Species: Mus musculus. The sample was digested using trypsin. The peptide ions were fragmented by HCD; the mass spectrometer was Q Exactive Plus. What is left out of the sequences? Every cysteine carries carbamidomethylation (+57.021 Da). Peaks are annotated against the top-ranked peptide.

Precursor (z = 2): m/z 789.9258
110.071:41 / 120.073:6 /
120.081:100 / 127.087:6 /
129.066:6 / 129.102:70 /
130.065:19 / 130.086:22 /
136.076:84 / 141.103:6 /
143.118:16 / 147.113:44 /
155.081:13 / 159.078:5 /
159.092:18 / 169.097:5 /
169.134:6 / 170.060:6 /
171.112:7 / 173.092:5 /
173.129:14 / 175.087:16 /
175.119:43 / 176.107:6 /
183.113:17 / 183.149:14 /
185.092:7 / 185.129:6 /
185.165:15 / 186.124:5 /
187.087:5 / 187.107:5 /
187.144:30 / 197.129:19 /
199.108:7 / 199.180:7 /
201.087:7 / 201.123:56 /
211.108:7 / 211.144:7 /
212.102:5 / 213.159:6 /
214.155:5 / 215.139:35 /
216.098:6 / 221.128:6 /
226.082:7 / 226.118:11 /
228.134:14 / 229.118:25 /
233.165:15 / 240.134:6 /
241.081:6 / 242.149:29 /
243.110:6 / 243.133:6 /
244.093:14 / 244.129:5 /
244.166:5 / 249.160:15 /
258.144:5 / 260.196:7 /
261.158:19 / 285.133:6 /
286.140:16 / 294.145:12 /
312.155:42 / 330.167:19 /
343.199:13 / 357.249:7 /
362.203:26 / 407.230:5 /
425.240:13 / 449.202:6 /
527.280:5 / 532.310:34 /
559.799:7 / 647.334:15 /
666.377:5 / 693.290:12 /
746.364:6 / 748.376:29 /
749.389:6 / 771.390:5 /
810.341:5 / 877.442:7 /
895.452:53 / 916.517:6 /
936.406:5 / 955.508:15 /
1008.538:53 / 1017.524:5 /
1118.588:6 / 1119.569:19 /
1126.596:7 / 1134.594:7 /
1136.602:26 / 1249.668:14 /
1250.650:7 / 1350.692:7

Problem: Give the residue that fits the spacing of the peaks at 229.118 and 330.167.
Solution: gap=101.049; residue=threonine (T); residue mass=101.048

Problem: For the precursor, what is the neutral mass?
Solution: 1577.837 Da, from (m/z − 1.00728) × 2.

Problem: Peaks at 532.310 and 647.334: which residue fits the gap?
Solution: Measured gap 115.024 versus residue mass 115.027: a match to aspartate (D).

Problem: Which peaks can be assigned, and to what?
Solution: 147.113 (y1+); 261.158 (y2+); 362.203 (y3+); 532.310 (y5+); 647.334 (y6+); 748.376 (y7+); 895.452 (y8+); 1008.538 (y9+); 1136.602 (y10+); 1249.668 (y11+); 229.118 (b2+); 330.167 (b3+); 129.102 (y1-H2O+); 130.086 (y1-NH3+); 244.129 (y2-NH3+); 877.442 (y8-H2O+); 1118.588 (y10-H2O+); 1119.569 (y10-NH3+); 559.799 (y10-H2O++); 211.108 (b2-H2O+); 312.155 (b3-H2O+); 425.240 (b4-H2O+); 666.377 (b6-H2O+); 201.123 (a2+); 143.118 (int GI-CO); 171.112 (int GI); 187.144 (int TL-CO); 197.129 (int TL-H2O); 214.155 (int LQ-CO); 215.139 (int TL); 216.098 (int TN); 242.149 (int LQ); 286.140 (int DGI); 343.199 (int TLQ); 120.081 (immonium F)

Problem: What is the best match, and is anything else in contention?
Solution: EVTLQLFTDGITNK
Probability: 99%